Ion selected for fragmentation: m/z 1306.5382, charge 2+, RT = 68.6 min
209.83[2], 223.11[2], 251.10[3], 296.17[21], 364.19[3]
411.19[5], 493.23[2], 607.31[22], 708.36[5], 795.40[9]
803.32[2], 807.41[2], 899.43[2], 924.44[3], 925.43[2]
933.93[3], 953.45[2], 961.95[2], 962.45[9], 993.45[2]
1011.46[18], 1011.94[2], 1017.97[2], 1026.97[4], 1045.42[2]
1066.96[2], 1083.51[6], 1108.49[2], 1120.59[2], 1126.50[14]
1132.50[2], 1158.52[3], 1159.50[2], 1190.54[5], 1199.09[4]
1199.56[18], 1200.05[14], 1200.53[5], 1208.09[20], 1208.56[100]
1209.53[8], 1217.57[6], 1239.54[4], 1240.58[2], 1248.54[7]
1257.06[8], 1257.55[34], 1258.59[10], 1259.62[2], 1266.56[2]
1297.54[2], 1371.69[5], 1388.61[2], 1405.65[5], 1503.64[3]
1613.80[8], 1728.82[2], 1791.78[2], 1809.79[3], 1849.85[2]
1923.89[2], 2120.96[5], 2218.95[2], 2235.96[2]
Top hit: SYLEGS(ph)S(ph)DNQLK(+4)DSESTPVDDR(+6)
Match confidence: very strong
Also possible: -
Modified residues: phosphorylation on S6, phosphorylation on S7, a SILAC label on K12 and a heavy SILAC label on R22
Molecular formula: C93[13C]6H154[2H]4N28O50P2
Calculated mass: 2611.0609 Da
Mass error: +0.4 ppm
Share of listed intensity explained: 38%
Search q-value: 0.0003
Species: Homo sapiens
Measured neutral mass: 2611.062 Da
Assignments: 223.11: a2 | 251.10: b2 | 296.17: y2 | 364.19: b3 | 411.19: y3 | 493.23: b4 | 607.31: y5 | 708.36: y6 | 795.40: y7 | 807.41: y14^2+ | 899.43: y16-H3PO4^2+ | 924.44: y8 | 993.45: y9-H2O | 1011.46: y9 | 1108.49: y10-H2O | 1126.50: y10 | 1132.50: y20-H3PO4^2+ | 1257.55: precursor-H3PO4^2+ | 1297.54: precursor-H2O^2+ | 1371.69: y12 | 1388.61: b12-H3PO4 | 1503.64: b13-H3PO4 | 1613.80: y14 | 1728.82: y15 | 2218.95: b20-H3PO4

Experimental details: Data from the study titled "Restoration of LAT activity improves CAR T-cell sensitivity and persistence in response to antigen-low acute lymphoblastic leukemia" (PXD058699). The sample is from Homo sapiens. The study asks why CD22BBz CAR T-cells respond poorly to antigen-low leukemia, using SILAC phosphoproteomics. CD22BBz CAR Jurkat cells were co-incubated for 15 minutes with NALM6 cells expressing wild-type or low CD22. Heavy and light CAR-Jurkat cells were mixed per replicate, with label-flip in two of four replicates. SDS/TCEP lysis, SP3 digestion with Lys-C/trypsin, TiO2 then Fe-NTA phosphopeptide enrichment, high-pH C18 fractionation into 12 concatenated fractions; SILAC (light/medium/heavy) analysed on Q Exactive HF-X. Conditions of this sample: strain: Jurkat (CD22BBz CAR clone) co-incubated with NALM6; material: cells; time: 15 min co-incubation; extract: phosphopeptides (TiO2 and Fe-NTA enrichment); fraction: high pH fraction 5. The protease used was trypsin. Fragment spectra were generated by HCD and measured on Q Exactive HF-X.